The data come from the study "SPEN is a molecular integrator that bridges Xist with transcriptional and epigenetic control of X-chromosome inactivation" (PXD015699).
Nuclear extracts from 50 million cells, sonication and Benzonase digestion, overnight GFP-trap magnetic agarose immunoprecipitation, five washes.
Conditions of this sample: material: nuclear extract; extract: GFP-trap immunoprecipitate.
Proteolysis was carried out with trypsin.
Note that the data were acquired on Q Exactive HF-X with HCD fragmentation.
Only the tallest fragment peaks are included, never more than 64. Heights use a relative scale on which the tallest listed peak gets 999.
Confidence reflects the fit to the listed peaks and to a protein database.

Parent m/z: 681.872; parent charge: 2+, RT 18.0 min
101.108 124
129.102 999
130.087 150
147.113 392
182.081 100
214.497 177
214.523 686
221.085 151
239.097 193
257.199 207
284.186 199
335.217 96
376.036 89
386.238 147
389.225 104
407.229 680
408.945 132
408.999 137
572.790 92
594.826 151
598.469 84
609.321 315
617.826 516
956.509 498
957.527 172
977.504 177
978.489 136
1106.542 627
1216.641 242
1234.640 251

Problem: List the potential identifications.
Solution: KKEGERVEPYK
Confidence: almost certain, 99%

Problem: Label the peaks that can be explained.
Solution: 101.108 [a1]; 129.102 [y1-H2O]; 130.087 [y1-NH3]; 147.113 [y1]; 257.199 [b2]; 386.238 [b3]; 407.229 [y3]; 609.321 [y10-NH3++]; 617.826 [y10++]; 956.509 [b8]; 977.504 [y8]; 1106.542 [y9]; 1216.641 [b10]; 1234.640 [y10]

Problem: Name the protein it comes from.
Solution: ATP-dependent RNA helicase A (Dhx9, O70133), residues 267 to 277.

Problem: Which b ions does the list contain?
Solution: b2, b3, b8 and b10.